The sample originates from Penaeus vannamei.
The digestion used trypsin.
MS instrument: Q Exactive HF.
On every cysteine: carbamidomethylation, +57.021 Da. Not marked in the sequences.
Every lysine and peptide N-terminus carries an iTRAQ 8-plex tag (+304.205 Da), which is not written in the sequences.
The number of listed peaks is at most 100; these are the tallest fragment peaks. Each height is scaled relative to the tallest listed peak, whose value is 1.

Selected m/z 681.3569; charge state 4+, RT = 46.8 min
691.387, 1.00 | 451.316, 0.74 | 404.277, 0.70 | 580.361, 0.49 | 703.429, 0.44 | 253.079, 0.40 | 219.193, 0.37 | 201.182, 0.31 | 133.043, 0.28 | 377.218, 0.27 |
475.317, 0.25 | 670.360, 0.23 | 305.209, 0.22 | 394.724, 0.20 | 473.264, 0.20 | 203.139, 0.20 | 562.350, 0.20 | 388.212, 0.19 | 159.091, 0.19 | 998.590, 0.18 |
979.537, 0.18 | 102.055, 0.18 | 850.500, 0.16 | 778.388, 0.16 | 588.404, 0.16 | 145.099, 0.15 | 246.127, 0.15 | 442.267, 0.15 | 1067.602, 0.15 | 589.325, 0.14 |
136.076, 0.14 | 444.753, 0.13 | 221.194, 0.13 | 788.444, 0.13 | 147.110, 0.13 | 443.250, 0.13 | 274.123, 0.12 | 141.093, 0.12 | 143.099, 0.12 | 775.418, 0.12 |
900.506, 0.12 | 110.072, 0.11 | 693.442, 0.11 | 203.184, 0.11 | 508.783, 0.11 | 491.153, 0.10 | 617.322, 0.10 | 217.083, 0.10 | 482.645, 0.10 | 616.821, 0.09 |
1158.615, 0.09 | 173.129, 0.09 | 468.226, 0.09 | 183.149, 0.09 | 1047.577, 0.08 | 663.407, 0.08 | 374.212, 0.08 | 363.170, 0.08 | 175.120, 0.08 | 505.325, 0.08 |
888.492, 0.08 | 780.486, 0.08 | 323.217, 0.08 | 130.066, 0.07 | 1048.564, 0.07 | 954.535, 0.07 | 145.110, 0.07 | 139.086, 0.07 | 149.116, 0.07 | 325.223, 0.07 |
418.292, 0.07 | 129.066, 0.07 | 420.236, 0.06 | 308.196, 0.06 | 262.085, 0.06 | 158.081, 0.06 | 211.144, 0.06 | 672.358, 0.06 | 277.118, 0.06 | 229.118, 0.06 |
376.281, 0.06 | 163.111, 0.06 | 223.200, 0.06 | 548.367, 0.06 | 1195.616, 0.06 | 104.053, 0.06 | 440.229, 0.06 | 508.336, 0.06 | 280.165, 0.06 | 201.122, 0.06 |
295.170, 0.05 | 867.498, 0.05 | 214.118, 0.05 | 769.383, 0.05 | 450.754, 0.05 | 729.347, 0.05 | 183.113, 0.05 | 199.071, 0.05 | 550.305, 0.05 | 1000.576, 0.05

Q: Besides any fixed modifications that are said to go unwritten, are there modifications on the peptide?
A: Yes, it has oxidation on M9.

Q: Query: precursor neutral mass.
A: The calculation (m/z − 1.00728) × 4 returns 2721.398 Da.

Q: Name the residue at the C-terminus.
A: Lysine, i.e. K.

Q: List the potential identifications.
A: VALDFESEM[+15.9949]NVAAASSSLEK (almost certain, 99%)

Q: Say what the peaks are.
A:
ion	m/z
y1 +K	451.316
y2 +E	580.361
y3 +L	693.442
y4 +S	780.486
y5 +S	867.498
y6 +S	954.535
b1 +V	404.277
b2 +A	475.317
b3 +L	588.404
b4 +D	703.429
b5 +F	850.500
b6 +E	979.537
b8 +SE	1195.616
y2-18	562.350
b7-18	1048.564
a1	376.281
internal-AAA	214.118
imm. E	102.055
imm. M	104.053

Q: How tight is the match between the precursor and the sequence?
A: Expected m/z 681.3571; deviation -0.3 ppm.

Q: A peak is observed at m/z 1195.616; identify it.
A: m/z 1195.616 is identified as b8, representing the first 8 residues (VALDFESE), charge 1+.

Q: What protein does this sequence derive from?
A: Slow-type skeletal muscle actin 10 (A0A2H4V3D6), residues 220 to 239; the same sequence is also encoded elsewhere (other genes: 5).

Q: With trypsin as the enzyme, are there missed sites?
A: No, none.